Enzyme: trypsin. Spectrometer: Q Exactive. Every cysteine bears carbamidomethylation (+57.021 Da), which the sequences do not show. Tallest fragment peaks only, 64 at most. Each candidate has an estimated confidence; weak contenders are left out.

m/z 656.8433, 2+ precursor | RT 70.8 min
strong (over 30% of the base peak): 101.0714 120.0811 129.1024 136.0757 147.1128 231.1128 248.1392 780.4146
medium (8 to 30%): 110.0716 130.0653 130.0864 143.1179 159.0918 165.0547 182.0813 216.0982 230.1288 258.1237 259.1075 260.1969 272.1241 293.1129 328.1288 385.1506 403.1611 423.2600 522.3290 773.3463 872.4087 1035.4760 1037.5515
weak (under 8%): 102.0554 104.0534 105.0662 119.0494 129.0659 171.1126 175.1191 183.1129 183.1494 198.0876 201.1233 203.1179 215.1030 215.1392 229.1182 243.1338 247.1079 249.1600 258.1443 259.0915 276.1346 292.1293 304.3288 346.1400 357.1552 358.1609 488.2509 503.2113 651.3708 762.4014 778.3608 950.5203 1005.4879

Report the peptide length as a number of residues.
The peptide is 11 residues long.

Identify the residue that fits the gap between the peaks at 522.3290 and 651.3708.
The observed gap, 129.0418, agrees with the residue mass of glutamate (E), 129.0426.

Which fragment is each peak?
* 147.11 = y1+ +K
* 260.20 = y2+ +L
* 423.26 = y3+ +Y
* 522.33 = y4+ +V
* 651.37 = y5+ +E
* 780.41 = y6+ +E
* 950.52 = y8+ +GI
* 1037.55 = y9+ +S
* 276.13 = b2+ +QF
* 129.10 = y1-H2O+
* 130.09 = y1-NH3+
* 762.40 = y6-H2O+
* 258.12 = b2-H2O+
* 259.11 = b2-NH3+
* 346.14 = b3-NH3+
* 403.16 = b4-NH3+
* 773.35 = b7-H2O+
* 872.41 = b8-H2O+
* 1035.48 = b9-H2O+
* 101.07 = a1+
* 248.14 = a2+
* 143.12 = int(GI-CO)
* 171.11 = int(GI)
* 201.12 = int(EV-CO)
* 215.14 = int(IE-CO)
* 229.12 = int(EV)
* 243.13 = int(IE)
* 258.14 = int(SGI)
* 259.09 = int(EE)
* 292.13 = int(FSG)
* 358.16 = int(EEV)
* 102.06 = E immonium
* 120.08 = F immonium
* 136.08 = Y immonium

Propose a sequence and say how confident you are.
#1 QFSGIEEVYLK (very high, 99%)

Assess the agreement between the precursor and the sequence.
The error is +0.7 ppm relative to the theoretical m/z of 656.8428.

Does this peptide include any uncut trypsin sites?
No.

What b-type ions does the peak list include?
b2.

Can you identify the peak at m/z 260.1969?
Peak m/z 260.1969 -> y2+: the last 2 residues (LK), charge 1+.